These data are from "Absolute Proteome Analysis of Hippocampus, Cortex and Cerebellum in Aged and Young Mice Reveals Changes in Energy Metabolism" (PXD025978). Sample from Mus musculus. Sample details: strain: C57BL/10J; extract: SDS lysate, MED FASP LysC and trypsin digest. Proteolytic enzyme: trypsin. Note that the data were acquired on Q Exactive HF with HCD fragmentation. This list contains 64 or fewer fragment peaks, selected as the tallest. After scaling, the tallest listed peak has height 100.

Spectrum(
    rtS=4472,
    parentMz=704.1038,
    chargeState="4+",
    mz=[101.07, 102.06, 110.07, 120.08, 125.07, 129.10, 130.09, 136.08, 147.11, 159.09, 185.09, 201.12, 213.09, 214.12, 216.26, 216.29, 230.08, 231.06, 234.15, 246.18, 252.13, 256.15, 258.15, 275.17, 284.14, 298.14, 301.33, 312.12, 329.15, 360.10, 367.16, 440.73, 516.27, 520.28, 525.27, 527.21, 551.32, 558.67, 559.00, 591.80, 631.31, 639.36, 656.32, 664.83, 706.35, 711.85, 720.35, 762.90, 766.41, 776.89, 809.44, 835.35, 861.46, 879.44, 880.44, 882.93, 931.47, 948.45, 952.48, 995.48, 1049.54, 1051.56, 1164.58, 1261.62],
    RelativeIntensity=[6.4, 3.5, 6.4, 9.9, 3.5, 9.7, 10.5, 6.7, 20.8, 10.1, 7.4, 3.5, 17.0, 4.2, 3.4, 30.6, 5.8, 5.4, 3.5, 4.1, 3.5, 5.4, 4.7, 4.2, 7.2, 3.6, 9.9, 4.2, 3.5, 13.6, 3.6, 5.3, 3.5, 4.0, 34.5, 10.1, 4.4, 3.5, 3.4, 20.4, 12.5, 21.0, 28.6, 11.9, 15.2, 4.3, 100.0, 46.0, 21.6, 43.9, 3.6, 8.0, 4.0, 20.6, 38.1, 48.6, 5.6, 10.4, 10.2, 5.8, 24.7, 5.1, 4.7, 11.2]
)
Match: INSRAPNRASDEQIPDPWSQYLQK, 98%
Elemental formula: C122H189N37O40; Calculated mass: 2812.3893 Da; Precursor mass error: -1.1 ppm; Matched intensity: 62%; Bond coverage: 12 of 23; Organism: Mus musculus; Neutral mass: 2812.386 Da; Residues the ladder does not order: I1-P6, N7-D11, S19-Q20, Y21-L22
Peak annotations: 101.07 [imm(Q)]; 102.06 [imm(E)]; 129.10 [y1-18]; 130.09 [y1-17]; 136.08 [imm(Y)]; 147.11 [y1]; 159.09 [imm(W)]; 185.09 [PD-28 internal]; 213.09 [PD internal]; 256.15 [PW-28 internal]; 258.15 [y2-17]; 275.17 [y2]; 284.14 [PW internal]; 298.14 [b3-17]; 516.27 [y8-18^2]; 525.27 [y8^2]; 551.32 [y4]; 591.80 [b11^2]; 631.31 [y10^2]; 639.36 [b6]; 656.32 [b12^2]; 711.85 [b13-17^2]; 720.35 [b13^2]; 766.41 [y6]; 776.89 [b14^2]; 882.93 [b16^2]; 931.47 [b17^2]; 952.48 [y7]; 1049.54 [y8]; 1164.58 [y9]; 1261.62 [y10]